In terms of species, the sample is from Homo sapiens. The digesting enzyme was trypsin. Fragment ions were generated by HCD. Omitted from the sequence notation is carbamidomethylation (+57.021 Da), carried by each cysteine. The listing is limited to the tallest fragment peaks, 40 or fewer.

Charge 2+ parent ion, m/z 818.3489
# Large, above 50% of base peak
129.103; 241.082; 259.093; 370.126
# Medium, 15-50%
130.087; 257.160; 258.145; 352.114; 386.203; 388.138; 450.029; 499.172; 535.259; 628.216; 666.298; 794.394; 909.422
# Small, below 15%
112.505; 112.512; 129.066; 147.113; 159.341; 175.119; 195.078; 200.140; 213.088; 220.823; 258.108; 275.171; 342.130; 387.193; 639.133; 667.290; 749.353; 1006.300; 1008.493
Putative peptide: [-17.0265]-QEEEEVDKMMEQK (very strong)
Modifications: cyclisation to pyroglutamate on the N-terminus
Precursor error: +1.7 ppm
Backbone bonds with an ion: 10 of 12
Order not fixed by the main ion series: Q1-E2, M10-E11
Assigned peaks: 129.103 [y1-H2O]; 130.087 [y1-NH3]; 147.113 [y1]; 213.088 [a2]; 241.082 [b2]; 257.160 [y2-H2O]; 258.108 [int(EQ)]; 258.145 [y2-NH3]; 259.093 [int(EE)]; 275.171 [y2]; 342.130 [a3]; 352.114 [b3-H2O]; 370.126 [b3]; 386.203 [y3-H2O]; 387.193 [y3-NH3]; 388.138 [int(EEE)]; 499.172 [b4]; 535.259 [y4]; 628.216 [b5]; 666.298 [y5]; 794.394 [y6]; 909.422 [y7]; 1008.493 [y8]